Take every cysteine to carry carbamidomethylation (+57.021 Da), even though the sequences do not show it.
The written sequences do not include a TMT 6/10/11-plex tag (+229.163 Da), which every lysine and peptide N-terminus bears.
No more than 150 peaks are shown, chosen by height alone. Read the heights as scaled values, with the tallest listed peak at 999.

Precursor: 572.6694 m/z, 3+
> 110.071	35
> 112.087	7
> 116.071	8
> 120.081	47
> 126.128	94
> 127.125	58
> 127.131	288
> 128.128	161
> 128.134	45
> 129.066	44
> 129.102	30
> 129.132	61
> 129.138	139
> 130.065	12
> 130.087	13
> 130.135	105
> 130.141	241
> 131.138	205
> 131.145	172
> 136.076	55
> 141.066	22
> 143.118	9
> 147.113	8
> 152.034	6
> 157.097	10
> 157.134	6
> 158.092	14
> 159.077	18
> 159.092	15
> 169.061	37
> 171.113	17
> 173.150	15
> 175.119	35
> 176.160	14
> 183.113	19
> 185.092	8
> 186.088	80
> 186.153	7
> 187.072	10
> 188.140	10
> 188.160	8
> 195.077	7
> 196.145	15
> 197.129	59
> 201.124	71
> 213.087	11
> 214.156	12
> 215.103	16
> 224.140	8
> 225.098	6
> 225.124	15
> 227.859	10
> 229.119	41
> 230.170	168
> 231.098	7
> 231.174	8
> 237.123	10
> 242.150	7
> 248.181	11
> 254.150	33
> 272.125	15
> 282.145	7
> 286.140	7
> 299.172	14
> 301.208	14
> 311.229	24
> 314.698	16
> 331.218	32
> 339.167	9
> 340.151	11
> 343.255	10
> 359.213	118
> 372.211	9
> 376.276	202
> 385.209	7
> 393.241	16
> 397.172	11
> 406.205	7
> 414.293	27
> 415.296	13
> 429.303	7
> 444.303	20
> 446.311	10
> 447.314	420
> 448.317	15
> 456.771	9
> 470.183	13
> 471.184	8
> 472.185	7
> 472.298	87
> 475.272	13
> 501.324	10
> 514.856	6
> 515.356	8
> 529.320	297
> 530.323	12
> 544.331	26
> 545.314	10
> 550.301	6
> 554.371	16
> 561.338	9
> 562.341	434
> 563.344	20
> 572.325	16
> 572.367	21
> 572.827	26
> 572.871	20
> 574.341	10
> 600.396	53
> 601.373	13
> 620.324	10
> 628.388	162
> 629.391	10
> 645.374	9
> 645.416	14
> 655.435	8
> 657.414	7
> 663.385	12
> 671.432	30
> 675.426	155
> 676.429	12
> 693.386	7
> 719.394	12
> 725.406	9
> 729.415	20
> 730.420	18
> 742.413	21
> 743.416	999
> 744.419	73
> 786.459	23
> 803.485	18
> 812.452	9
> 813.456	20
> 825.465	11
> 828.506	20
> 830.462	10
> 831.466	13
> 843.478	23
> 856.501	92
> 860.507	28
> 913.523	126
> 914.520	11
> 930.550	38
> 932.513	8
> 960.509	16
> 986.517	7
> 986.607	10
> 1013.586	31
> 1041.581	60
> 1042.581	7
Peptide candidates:
#1 ELGVDLGQLDAK (0.99)
PTMs: only the fixed ones
Theoretical neutral mass: 1714.9871 Da
Share of listed intensity explained: 82%
Backbone bonds with an ion: 11 of 11
Neutral mass: 1714.986 Da
Order not shown by the fragments: none
Annotated peaks: {"743.416": "b5", "562.341": "y3", "447.314": "y2", "529.320": "b3", "127.131": "reporter ion", "130.141": "reporter ion", "131.138": "reporter ion", "376.276": "y1", "131.145": "reporter ion", "230.170": "intact tag", "628.388": "b4", "128.128": "reporter ion", "675.426": "y4", "129.138": "reporter ion", "913.523": "b7", "359.213": "b1", "130.135": "reporter ion", "126.128": "reporter ion", "856.501": "b6", "472.298": "b2", "186.088": "int(GQ)", "744.419": "b5 13C", "201.124": "int(DL-CO)", "129.132": "reporter ion", "1041.581": "b8", "127.125": "reporter ion", "600.396": "a4", "128.134": "reporter ion", "229.119": "int(DL)", "331.218": "a1", "1013.586": "a8", "129.102": "int(GV-CO)", "860.507": "y6", "544.331": "y3-H2O", "843.478": "y6-NH3", "786.459": "y5-NH3", "828.506": "a6", "444.303": "a2", "563.344": "y3 13C", "803.485": "y5", "159.077": "int(DA-CO)", "171.113": "int(LG)", "215.103": "int(VD)", "393.241": "y5-H2O^2", "272.125": "int(GVD)", "448.317": "y2 13C", "158.092": "int(GQ-CO)", "299.172": "int(LGQ)", "676.429": "y4 13C", "530.323": "b3 13C", "214.156": "int(QL-CO)", "914.520": "b7 13C", "187.072": "int(DA)", "545.314": "y3-NH3", "157.097": "int(GV)", "501.324": "a3", "629.391": "b4 13C", "725.406": "b5-H2O", "143.118": "int(LG-CO)", "231.174": "intact tag 13C", "385.209": "int(LGVD)", "1042.581": "b8 13C", "429.303": "y2-H2O", "657.414": "y4-H2O", "286.140": "int(DLG)", "242.150": "int(QL)"}

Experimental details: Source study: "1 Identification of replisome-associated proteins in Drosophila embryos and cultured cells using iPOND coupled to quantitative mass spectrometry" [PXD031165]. The sample was obtained from Drosophila melanogaster. Experimental condition: extract: iPOND streptavidin pull-down of EdU-labelled nascent chromatin; multiplexed conditions: EdU pulse and thymidine chase replicates. For digestion, trypsin was used. Fragmentation type: HCD.